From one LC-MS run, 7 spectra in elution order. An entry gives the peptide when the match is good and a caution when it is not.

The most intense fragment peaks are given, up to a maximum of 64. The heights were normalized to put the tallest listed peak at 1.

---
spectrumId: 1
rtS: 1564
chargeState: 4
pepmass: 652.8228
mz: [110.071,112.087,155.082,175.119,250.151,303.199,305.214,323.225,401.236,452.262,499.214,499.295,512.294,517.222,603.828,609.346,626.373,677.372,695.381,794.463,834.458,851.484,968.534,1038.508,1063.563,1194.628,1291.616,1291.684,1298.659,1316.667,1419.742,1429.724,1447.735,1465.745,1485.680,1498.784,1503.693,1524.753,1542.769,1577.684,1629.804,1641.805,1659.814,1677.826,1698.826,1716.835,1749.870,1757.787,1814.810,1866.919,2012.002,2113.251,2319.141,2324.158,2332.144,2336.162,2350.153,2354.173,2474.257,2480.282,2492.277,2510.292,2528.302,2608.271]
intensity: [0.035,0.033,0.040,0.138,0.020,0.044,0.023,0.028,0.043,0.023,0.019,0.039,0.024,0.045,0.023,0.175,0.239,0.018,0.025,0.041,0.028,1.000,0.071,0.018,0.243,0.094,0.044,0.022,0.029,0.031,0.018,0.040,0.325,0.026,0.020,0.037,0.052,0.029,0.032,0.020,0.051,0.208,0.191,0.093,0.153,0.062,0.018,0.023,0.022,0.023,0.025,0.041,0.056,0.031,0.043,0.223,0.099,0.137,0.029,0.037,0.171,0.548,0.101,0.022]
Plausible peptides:
- (+304.21)-GHAGGQRPEPSS(+79.97)PDGPAPPTRR | more likely than not
- (+304.21)-GHAGGQRPEPS(+79.97)SPDGPAPPTRR | less likely
Source protein: GTP-binding protein REM 2 (Rem2, Q9WTY2); Organism: Rattus norvegicus
Identified fragments for the first candidate: 110.071: imm. H | 112.087: imm. R-NH3 | 155.082: GP internal | 175.119: y1 | 250.151: b2(2+) | 305.214: tag ion | 452.262: PPTR internal | 499.295: b2 | 512.294: y4-NH3 | 609.346: b4-H2O | 626.373: y5 | 794.463: y7 | 834.458: y8-NH3 | 851.484: y8 | 968.534: b7 | 1063.563: y10 | 1194.628: b9 | 1291.684: b10 | 1316.667: y13-H3PO4 | 1447.735: b12-H3PO4 | 1542.769: y15-H3PO4 | 1659.814: b14-H3PO4 | 1716.835: b15-H3PO4 | 1757.787: b14 | 1814.810: b15 | 2012.002: y20-H3PO4 | 2336.162: b21-H3PO4 | 2608.271: p

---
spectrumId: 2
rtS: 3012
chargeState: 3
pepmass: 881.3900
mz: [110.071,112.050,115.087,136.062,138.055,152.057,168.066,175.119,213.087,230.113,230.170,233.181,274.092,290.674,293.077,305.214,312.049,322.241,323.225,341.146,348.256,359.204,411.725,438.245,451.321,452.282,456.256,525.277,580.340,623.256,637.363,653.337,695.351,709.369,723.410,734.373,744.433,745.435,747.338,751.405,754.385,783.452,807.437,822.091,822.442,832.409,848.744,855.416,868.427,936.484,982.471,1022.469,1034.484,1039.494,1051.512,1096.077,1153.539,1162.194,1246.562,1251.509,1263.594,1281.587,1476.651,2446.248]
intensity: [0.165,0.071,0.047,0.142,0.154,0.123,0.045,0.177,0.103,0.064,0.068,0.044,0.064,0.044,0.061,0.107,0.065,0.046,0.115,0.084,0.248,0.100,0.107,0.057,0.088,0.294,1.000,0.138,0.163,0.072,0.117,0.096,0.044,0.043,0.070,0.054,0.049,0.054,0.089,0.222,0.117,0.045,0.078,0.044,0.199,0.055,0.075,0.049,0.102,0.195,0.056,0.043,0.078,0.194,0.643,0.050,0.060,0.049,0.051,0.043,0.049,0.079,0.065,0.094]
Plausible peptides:
- (+304.21)-FQGNANDPDQNGNNTQS(+79.97)PPSR | almost certain
Explained intensity: 66%; Source protein: Cortactin-binding protein 2 (Cttnbp2, Q2IBD4); Organism: Rattus norvegicus
Identified fragments: 175.119: y1 | 213.087: DP internal | 230.113: TQ internal | 305.214: tag ion | 341.146: PDQ internal | 359.204: y3 | 438.245: y4-H2O | 452.282: b1 | 456.256: y4 | 525.277: y5-H3PO4 | 580.340: b2 | 623.256: y5 | 637.363: b3 | 653.337: y6-H3PO4 | 723.410: a4 | 734.373: b4-NH3 | 747.338: y14-H3PO4(2+) | 751.405: b4 | 754.385: y7-H3PO4 | 822.442: b5 | 868.427: y8-H3PO4 | 936.484: b6 | 982.471: y9-H3PO4 | 1034.484: b7-NH3 | 1039.494: y10-H3PO4 | 1051.512: b7 | 1153.539: y11-H3PO4 | 1246.562: b9-NH3 | 1251.509: y11 | 1263.594: b9 | 1281.587: y12-H3PO4

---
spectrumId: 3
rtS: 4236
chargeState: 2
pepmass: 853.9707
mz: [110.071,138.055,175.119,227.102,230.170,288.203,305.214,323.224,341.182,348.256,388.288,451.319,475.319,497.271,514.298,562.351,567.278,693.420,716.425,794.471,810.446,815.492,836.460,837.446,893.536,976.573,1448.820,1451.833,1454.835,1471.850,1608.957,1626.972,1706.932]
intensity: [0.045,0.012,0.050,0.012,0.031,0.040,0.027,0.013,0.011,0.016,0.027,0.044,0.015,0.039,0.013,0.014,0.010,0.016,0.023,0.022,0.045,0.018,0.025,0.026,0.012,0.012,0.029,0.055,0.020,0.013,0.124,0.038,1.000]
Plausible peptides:
- (+304.21)-GLSAT(+79.97)VTGGQK(+304.21) | more likely than not
- (+304.21)-GLS(+79.97)ATVTGGQK(+304.21) | less likely
Identified fragments for the first candidate: 305.214: tag ion | 451.319: y1 | 475.319: b2 | 562.351: b3 | 693.420: y4 | 716.425: b5-H3PO4 | 794.471: y5 | 815.492: b6-H3PO4 | 893.536: y6 | 976.573: y7-H3PO4 | 1706.932: p

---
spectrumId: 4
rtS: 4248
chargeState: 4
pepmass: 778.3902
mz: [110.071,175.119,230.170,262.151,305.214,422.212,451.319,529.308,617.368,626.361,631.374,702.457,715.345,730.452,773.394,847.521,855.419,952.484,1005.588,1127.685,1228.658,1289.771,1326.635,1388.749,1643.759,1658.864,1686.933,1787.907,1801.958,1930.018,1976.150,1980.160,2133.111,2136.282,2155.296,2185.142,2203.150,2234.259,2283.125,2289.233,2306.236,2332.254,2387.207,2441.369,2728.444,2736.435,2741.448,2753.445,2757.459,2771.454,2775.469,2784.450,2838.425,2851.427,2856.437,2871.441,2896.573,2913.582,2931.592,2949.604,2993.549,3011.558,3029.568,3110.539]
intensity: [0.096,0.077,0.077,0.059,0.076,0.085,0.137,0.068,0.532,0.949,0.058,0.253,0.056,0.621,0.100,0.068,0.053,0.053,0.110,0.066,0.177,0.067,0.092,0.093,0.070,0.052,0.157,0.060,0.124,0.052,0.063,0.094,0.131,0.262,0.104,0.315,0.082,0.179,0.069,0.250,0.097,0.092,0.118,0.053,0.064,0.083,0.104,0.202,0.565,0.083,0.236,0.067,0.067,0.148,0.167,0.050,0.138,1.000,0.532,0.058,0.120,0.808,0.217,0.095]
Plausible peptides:
- (+304.21)-RSS(+79.97)LPSAQDSTEIEK(+304.21)S(+79.97)PPAVSR | about even
- (+304.21)-RS(+79.97)SLPSAQDSTEIEK(+304.21)S(+79.97)PPAVSR | about even
Identified fragments for the first candidate: 175.119: y1 | 262.151: y2 | 305.214: tag ion | 529.308: y5 | 617.368: b3-H3PO4 | 626.361: y6 | 715.345: b3 | 730.452: b4-H3PO4 | 773.394: b15(3+) | 1127.685: y8-H3PO4 | 1228.658: b9-H3PO4 | 1326.635: b9 | 1643.759: b12 | 1658.864: b13-H3PO4 | 1686.933: y13-H3PO4 | 1787.907: b14-H3PO4 | 1801.958: y14-H3PO4 | 1930.018: y15-H3PO4 | 2185.142: y18-H3PO4 | 2283.125: y18 | 2387.207: b16-H3PO4 | 3110.539: p

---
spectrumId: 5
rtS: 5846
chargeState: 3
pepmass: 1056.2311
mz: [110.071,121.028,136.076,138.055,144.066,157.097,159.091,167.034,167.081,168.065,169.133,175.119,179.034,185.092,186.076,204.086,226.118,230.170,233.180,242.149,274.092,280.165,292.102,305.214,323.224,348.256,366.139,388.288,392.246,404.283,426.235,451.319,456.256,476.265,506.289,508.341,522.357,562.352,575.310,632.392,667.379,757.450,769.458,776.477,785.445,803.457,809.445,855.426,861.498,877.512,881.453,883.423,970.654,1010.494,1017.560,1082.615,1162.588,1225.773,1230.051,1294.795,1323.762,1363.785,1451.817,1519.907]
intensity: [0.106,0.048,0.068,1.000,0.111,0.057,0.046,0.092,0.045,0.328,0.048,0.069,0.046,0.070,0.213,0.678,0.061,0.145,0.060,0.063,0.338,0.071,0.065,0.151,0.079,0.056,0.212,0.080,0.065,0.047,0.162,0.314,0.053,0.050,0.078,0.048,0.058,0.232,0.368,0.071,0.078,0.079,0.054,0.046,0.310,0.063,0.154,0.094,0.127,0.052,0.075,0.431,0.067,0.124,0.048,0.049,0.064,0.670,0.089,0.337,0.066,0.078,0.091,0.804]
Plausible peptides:
- (+304.21)-SNS(+79.97)PLPSIQLQPQS(+79.97)PSASK(+304.21)K(+304.21) | almost certain
Explained intensity: 44%
Identified fragments: 305.214: tag ion | 392.246: b1 | 426.235: PSIQ internal | 451.319: y1 | 506.289: b2 | 575.310: b3-H3PO4 | 667.379: PSIQLQ internal | 785.445: b5-H3PO4 | 809.445: y9(2+) | 855.426: a5 | 883.423: b5 | 970.654: y3 | 1082.615: b8-H3PO4 | 1162.588: b8-H2O | 1225.773: y6 | 1294.795: y7-H3PO4 | 1323.762: b10-H3PO4 | 1451.817: b11-H3PO4 | 1519.907: y9-H3PO4

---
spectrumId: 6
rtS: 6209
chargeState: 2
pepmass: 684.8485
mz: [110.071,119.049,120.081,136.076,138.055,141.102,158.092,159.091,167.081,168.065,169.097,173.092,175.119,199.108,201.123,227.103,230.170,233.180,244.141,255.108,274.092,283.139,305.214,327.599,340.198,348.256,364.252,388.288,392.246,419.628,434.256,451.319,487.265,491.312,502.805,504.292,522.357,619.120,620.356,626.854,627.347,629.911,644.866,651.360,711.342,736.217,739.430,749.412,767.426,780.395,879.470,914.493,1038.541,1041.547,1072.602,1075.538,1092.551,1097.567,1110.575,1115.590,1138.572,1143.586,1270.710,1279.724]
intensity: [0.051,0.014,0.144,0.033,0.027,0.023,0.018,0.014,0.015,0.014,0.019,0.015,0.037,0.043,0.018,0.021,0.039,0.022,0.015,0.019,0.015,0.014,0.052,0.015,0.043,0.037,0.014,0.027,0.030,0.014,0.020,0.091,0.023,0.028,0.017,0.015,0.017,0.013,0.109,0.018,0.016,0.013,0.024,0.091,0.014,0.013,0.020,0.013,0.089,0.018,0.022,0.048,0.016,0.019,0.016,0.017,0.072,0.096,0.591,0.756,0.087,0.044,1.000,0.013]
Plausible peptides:
- (+304.21)-SVEFFLS(+79.97)R | almost certain
Explained intensity: 18%; Source protein: Alpha-2C adrenergic receptor (Adra2c, P22086); Organism: Rattus norvegicus
Identified fragments: 120.081: imm. F | 158.092: y1-NH3 | 175.119: y1 | 244.141: y2-H3PO4 | 305.214: tag ion | 364.252: a1 | 392.246: b1 | 491.312: b2 | 504.292: y4-H3PO4 | 620.356: b3 | 651.360: y5-H3PO4 | 739.430: a4 | 749.412: b4-H2O | 767.426: b4 | 780.395: y6-H3PO4 | 879.470: y7-H3PO4 | 914.493: b5

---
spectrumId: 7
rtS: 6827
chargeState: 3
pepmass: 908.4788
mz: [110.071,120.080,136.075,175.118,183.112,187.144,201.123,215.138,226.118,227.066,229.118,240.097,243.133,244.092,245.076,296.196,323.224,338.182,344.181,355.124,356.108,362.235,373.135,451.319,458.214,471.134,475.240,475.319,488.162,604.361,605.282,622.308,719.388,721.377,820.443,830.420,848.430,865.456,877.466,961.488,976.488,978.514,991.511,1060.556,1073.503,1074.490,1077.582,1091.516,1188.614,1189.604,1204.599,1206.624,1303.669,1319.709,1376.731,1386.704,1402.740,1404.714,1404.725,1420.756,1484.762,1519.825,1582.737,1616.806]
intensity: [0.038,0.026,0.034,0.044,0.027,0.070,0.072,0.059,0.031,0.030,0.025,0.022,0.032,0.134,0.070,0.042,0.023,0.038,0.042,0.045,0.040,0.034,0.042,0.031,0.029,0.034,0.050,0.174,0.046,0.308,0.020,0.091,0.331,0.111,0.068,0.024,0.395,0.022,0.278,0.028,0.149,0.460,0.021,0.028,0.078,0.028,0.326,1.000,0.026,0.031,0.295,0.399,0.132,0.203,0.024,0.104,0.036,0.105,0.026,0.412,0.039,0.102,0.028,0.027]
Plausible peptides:
- (+304.21)-GIEDEQDLVTLEVTGVVFHYR | almost certain
Explained intensity: 94%; Source protein: Neurocan core protein (Ncan, P55067); Organism: Rattus norvegicus
Identified fragments: 110.071: imm. H | 120.080: imm. F | 136.075: imm. Y | 175.118: y1 | 183.112: VT-H2O internal | 187.144: TL-CO internal | 201.123: VT internal | 215.138: TL internal | 227.066: ED-H2O internal | 229.118: DL internal | 243.133: IE internal | 244.092: QD internal | 245.076: ED internal | 338.182: y2 | 344.181: TLE internal | 355.124: DEQ-H2O internal | 362.235: b1 | 373.135: DEQ internal | 458.214: y3-NH3 | 475.240: y3 | 475.319: b2 | 488.162: DEQD internal | 604.361: b3 | 605.282: y4-NH3 | 622.308: y4 | 719.388: b4 | 721.377: y5 | 820.443: y6 | 830.420: b5-H2O | 848.430: b5 | 877.466: y7 | 961.488: y8-NH3 | 976.488: b6 | 978.514: y8 | 1073.503: b7-H2O | 1074.490: b7-NH3 | 1077.582: y9 | 1091.516: b7 | 1188.614: y10-H2O | 1189.604: y10-NH3 | 1204.599: b8 | 1206.624: y10 | 1303.669: b9 | 1319.709: y11 | 1386.704: b10-H2O | 1402.740: y12-H2O | 1404.714: b10 | 1420.756: y12 | 1519.825: y13

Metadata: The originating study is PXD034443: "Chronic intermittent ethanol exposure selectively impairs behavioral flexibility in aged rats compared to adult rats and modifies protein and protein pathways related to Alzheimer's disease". The biological material was derived from Rattus norvegicus. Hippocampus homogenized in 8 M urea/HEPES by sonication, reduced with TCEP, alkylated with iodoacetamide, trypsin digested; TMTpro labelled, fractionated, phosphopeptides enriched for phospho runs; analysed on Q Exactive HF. Digestion of the proteins employed trypsin. Mass spectrometer used: Q Exactive HF.